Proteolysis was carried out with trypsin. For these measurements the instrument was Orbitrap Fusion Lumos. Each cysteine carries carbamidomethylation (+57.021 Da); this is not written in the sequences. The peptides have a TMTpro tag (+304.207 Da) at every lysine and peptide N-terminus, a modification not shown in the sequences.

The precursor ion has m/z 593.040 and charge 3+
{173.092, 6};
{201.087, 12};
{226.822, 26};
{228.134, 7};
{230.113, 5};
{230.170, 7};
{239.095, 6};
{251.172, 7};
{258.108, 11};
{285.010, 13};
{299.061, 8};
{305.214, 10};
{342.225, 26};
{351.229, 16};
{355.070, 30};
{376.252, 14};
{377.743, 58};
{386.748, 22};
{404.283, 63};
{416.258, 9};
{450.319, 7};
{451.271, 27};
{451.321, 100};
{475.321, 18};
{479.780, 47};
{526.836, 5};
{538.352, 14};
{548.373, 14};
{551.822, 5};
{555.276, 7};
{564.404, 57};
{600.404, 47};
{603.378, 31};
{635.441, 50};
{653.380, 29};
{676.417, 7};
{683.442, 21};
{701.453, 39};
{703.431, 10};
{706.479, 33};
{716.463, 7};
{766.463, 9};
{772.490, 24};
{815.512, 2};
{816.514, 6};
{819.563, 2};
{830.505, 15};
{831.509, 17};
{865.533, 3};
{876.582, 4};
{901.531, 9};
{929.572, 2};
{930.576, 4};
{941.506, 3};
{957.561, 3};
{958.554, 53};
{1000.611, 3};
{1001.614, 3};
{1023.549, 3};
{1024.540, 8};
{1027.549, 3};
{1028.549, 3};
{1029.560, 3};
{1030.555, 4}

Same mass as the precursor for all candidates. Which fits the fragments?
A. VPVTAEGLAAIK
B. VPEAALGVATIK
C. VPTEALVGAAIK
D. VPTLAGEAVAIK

The peptide is VPVTAEGLAAIK (A). b and y ions matched: 12 for A, 3 for B, 5 for C and 4 for D.

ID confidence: 99%
Fragment annotation:
451.321 → y1
404.283 → b1
564.404 → y2
958.554 → b7
635.441 → y3
600.404 → b3
701.453 → b4
706.479 → y4
772.490 → b5
683.442 → b4-H2O
201.087 → internal AE
258.108 → internal AEG
305.214 → intact tag
901.531 → b6
555.276 → internal PVTAEG
173.092 → internal TA
876.582 → y6
819.563 → y5